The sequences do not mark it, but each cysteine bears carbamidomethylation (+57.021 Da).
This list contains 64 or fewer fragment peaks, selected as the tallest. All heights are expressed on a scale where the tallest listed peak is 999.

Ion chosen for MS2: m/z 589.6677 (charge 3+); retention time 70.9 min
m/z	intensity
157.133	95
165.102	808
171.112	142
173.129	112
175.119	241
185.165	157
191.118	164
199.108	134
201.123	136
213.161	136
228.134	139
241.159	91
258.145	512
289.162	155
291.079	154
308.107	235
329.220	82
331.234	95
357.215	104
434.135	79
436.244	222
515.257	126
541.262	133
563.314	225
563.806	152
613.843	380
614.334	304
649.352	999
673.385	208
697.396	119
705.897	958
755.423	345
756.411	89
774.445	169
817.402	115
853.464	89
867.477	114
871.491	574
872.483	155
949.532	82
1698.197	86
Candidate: SGIVLATGGGAVLRPENR [very high]
Mods: none
Formula: C75H131N25O24
Calculated mass: 1765.9799 Da
Precursor error: +0.8 ppm
Explained intensity: 50%
What each peak is:
171.11,GI internal
175.12,y1
185.17,IV-28 internal
213.16,IV internal
228.13,GAV internal
258.15,b3
289.16,y2
329.22,a4
357.22,b4
515.26,y4
563.31,y11^2
613.84,y12^2
649.35,y13^2
705.90,y14^2
755.42,y15^2

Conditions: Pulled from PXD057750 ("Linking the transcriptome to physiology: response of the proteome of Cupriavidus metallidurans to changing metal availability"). The sample was prepared from Cupriavidus metallidurans CH34. The sample: medium: Tris-buffered mineral salt medium with sodium gluconate. Digestion enzyme: trypsin. Instrument: Orbitrap Exploris 480; fragmentation: HCD.